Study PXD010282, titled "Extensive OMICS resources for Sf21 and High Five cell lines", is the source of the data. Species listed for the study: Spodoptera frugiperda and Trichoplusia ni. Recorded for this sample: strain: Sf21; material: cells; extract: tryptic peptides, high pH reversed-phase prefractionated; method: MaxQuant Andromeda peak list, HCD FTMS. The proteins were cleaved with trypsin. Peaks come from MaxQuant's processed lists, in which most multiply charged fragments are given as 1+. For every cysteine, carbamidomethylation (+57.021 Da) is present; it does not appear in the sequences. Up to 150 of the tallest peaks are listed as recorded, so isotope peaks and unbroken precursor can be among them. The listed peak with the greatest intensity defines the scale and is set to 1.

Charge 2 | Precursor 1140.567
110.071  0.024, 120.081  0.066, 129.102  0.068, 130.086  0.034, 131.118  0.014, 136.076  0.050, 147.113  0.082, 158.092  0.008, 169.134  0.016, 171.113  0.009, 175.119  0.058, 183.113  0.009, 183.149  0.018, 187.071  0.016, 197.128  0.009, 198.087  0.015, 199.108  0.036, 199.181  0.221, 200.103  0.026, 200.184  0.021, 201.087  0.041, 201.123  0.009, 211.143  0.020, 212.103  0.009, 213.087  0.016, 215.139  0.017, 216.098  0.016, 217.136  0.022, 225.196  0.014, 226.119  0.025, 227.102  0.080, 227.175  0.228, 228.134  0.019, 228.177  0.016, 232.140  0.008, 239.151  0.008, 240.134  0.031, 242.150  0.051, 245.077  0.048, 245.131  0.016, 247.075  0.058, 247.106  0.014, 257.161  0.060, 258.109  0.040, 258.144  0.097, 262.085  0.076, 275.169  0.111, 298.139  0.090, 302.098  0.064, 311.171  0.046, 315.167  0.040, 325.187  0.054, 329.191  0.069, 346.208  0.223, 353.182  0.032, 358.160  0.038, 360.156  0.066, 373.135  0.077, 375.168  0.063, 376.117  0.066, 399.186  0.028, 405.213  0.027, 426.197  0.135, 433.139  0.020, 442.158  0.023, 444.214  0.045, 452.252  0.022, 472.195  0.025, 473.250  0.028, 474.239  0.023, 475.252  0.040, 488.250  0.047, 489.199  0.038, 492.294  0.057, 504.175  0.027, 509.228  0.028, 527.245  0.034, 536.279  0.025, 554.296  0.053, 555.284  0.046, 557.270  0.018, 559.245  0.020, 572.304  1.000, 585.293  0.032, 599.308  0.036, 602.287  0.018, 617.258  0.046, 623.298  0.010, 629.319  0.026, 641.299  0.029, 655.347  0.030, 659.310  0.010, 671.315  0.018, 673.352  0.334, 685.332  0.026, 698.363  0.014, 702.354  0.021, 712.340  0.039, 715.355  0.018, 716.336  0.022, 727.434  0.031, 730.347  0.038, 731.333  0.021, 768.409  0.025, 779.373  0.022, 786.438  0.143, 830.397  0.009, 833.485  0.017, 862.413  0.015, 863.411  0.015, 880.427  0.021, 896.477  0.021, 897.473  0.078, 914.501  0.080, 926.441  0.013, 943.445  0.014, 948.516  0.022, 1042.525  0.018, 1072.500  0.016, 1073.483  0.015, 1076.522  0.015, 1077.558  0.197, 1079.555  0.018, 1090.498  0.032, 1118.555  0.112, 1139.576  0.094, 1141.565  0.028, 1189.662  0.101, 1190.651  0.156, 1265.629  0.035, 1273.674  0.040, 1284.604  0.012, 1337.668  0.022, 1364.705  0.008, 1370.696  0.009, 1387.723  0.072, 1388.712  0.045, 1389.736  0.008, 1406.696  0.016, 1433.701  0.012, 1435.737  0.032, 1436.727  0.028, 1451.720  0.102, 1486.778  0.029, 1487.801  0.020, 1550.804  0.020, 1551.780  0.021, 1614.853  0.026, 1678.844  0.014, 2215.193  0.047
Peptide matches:
1. LLMDEGAVNM[+15.9949]IYQLTPEAQK 99%
Explained intensity: 71%
Backbone bonds with an ion: 17 of 19
Neutral mass: 2279.119 Da
Matched peaks: 129.102 is y1-18 | 130.086 is y1-17 | 136.076 is imm(Y) | 147.113 is y1 | 171.113 is internal AV | 187.071 is internal EG | 197.128 is internal LT-18 | 199.108 is internal TP | 199.181 is a2 | 200.103 is internal AQ | 200.184 is a2 iso1 | 201.087 is internal EA | 215.139 is internal LT | 217.136 is internal LM-28 | 227.102 is internal PE | 227.175 is b2 | 228.134 is internal GAV | 228.177 is b2 iso1 | 242.150 is internal QL | 245.077 is internal DE | 245.131 is internal LM | 247.075 is internal MD | 257.161 is y2-18 | 258.109 is internal EGA | 258.144 is y2-17 | 262.085 is internal NM[+15.9949] | 275.169 is y2 | 298.139 is internal PEA | 302.098 is internal DEG | 346.208 is y3 | 360.156 is internal LMD | 373.135 is internal DEGA | 375.168 is internal NM[+15.9949]I | 376.117 is internal MDE | 399.186 is internal TPEA | 405.213 is internal IYQ | 426.197 is internal PEAQ | 433.139 is internal MDEG | 473.250 is b4 | 474.239 is internal VNM[+15.9949]I | 475.252 is y4 | 489.199 is internal LMDE | 554.296 is y5-18 | 555.284 is y5-17 | 572.304 is y5 | 602.287 is b5 | 641.299 is b6-18 | 655.347 is y6-18 | 659.310 is b6 | 673.352 is y6 | 702.354 is a7 | 712.340 is b7-18 | 730.347 is b7 | 786.438 is y7 | 896.477 is y8-18 | 897.473 is y8-17 | 914.501 is y8 | 926.441 is b9-17 | 943.445 is b9 | 1077.558 is y9 | 1090.498 is b10 | 1139.576 is b11-64 | 1190.651 is y10 | 1273.674 is y11-64 | 1337.668 is y11 | 1387.723 is y12-64 | 1433.701 is y12-18 | 1451.720 is y12 | 1550.804 is y13 | 1614.853 is y15-64 | 1678.844 is y15